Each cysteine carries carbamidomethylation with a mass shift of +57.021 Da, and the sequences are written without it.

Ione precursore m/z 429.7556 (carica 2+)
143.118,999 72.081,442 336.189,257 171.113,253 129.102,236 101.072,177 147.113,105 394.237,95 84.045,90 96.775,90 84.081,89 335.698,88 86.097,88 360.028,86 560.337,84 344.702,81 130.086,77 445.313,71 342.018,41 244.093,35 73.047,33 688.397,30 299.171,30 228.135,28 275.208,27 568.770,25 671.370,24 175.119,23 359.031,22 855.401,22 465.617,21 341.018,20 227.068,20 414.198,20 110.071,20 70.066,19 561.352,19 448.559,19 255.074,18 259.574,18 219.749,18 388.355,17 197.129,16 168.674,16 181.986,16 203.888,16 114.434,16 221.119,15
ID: AVQDGLKK [almost certain]
Mods: none; Molecular formula: C37H67N11O12; Error: -0.5 ppm; Cleavages seen: 6 of 7; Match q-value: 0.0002; Observed mass: 857.497 Da; Order not fixed by the main ion series: G5-L6
Fragment annotation: 147.113 -> y1, 275.208 -> y2, 445.313 -> y4, 560.337 -> y5, 688.397 -> y6, 344.702 -> y6++, 394.237 -> y7++, 171.113 -> b2, 299.171 -> b3, 414.198 -> b4, 129.102 -> y1-H2O, 130.086 -> y1-NH3, 671.370 -> y6-NH3, 335.698 -> y6-H2O++, 336.189 -> y6-NH3++, 143.118 -> a2, 228.135 -> int. VQ, 244.093 -> int. QD, 72.081 -> immonium V, 84.045 -> immonium Q-NH3, 84.081 -> immonium K-NH3, 86.097 -> immonium L/I, 101.072 -> immonium Q

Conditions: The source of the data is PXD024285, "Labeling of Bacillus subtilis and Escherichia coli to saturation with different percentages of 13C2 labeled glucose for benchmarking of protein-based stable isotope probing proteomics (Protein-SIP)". Species in the dataset: Escherichia coli and Bacillus subtilis subsp. subtilis 6051-HGW. The enzyme used for digestion was trypsin. Instrument: Q Exactive Plus, HCD.